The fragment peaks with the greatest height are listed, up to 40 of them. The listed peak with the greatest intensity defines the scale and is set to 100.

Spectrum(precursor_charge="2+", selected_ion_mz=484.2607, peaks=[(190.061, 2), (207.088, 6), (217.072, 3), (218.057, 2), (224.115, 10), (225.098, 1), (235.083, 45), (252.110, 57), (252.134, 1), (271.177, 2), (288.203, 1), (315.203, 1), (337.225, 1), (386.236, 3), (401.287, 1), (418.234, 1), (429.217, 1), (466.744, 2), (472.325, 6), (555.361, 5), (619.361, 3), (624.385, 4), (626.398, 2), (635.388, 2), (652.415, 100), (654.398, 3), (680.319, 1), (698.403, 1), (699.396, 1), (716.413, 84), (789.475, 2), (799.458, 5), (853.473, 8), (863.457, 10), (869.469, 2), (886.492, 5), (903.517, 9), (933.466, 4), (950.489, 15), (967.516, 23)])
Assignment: NHPM[Oxidation]AIIR [firm, 99%]
Mods: oxidation on M4
Chemical formula: C41H70N14O11S
Precursor error: -0.1 ppm
Matched intensity: 80%
From protein: DNA-directed RNA polymerase I subunit RPA135 (RPA135, P22138)
Taxon: Saccharomyces cerevisiae
Neutral mass: 966.507 Da
Residues whose order the peaks leave open: I7-R8
Ions assigned: 652.415 y6-CH4SO, 716.413 y6, 252.110 b2, 235.083 b2-NH3, 967.516 p, 224.115 a2, 853.473 y7, 472.325 y4, 555.361 y5-CH4SO, 619.361 y5, 271.177 y2-NH3, 789.475 y7-CH4SO, 429.217 int(PM[Oxidation]AI), 680.319 b6, 288.203 y2, 401.287 y3

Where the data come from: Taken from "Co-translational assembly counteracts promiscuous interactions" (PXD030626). Derived from Saccharomyces cerevisiae. The sample: material: affinity pull-down eluate. Digested with trypsin. The instrument was Orbitrap Fusion Lumos. Multiply charged fragments may be listed at their singly charged m/z, since the data were charge-deconvoluted.